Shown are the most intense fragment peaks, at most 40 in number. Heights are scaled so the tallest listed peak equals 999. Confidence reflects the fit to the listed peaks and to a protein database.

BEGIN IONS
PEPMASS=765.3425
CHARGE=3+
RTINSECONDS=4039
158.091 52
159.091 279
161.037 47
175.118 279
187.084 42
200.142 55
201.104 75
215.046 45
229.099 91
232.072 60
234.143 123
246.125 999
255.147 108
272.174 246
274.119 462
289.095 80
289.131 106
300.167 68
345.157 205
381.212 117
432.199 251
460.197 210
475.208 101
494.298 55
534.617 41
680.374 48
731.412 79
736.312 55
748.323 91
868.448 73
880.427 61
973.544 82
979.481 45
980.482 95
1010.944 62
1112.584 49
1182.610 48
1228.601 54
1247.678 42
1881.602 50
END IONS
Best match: C(cam)LAC(cam)QTC(cam)SMADKSTWLFSK
Probability: 90%
Modifications: carbamidomethylation on C1, carbamidomethylation on C4 and carbamidomethylation on C7
Formula: C96H152N26O31S4
Error: +2.5 ppm
Explained intensity: 57%
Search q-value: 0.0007
Precursor neutral mass: 2293.006 Da
Peaks accounted for:
m/z 246.13: a2
m/z 274.12: b2
m/z 159.09: imm. W
m/z 272.17: WL-28 internal
m/z 345.16: b3
m/z 234.14: y2
m/z 381.21: y3
m/z 289.10: C(cam)Q internal
m/z 868.45: y7
m/z 300.17: WL internal
m/z 1010.94: y17(2+)
m/z 232.07: AC(cam) internal
m/z 494.30: y4
m/z 680.37: y5
m/z 1182.61: y10

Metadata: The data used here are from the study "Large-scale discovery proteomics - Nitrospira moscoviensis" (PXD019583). The sample originates from Nitrospira moscoviensis. Sample details: run type: fraction series; strain: M-1; genome: NZ_CP011801.1; material: cells; medium: NOB mineral salts medium with nitrite; setting: membrane bioreactor, steady state; extract: soluble protein fraction, high pH reversed-phase fractionated; fraction: high pH fraction 7. Proteolysis: trypsin. Measurements were performed with Q Exactive as the instrument.